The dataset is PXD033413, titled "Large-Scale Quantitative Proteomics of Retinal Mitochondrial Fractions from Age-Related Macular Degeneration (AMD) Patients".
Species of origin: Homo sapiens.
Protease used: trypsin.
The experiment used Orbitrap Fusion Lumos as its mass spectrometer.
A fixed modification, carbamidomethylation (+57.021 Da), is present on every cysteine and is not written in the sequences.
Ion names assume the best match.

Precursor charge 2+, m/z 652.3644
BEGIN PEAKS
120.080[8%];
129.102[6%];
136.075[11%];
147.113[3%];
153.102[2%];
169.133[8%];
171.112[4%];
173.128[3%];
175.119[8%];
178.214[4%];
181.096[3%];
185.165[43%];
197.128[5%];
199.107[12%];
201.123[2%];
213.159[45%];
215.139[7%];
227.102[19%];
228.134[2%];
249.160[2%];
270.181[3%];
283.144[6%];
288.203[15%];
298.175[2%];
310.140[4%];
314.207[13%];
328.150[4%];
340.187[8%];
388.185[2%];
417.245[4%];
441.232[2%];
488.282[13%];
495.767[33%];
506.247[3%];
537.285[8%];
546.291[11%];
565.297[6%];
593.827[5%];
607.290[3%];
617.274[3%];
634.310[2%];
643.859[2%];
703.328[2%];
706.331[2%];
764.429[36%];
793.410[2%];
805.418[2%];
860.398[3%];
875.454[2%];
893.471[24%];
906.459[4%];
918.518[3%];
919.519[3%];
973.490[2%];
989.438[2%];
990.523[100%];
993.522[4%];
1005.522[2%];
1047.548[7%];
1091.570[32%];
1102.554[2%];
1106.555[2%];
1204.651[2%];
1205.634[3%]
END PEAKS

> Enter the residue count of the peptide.
11 amino acid residues.

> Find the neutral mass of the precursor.
1302.714 Da [(m/z − 1.00728) × 2].

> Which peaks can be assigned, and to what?
136.075 (imm. Y) | 171.112 (int TP-CO) | 175.119 (y1) | 181.096 (int TP-H2O) | 185.165 (a2) | 197.128 (int LT-H2O) | 199.107 (int TP) | 213.159 (b2) | 215.139 (int LT) | 227.102 (int PE) | 288.203 (y2) | 310.140 (int TPE-H2O) | 314.207 (b3) | 328.150 (int TPE) | 340.187 (int PEL) | 417.245 (y3) | 441.232 (int LTPE) | 488.282 (y4) | 495.767 (y8(2+)) | 537.285 (y9-H2O(2+)) | 546.291 (y9(2+)) | 593.827 (y10-H2O(2+)) | 703.328 (int PELYAE) | 764.429 (y6) | 875.454 (y7-H2O) | 893.471 (y7) | 973.490 (y8-NH3) | 990.523 (y8) | 1091.570 (y9) | 1204.651 (y10)

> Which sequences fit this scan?
VLTPELYAELR, 99%

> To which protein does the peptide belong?
Creatine kinase B-type (CKB, P12277), residues 33 to 43.

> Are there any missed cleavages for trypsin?
None present.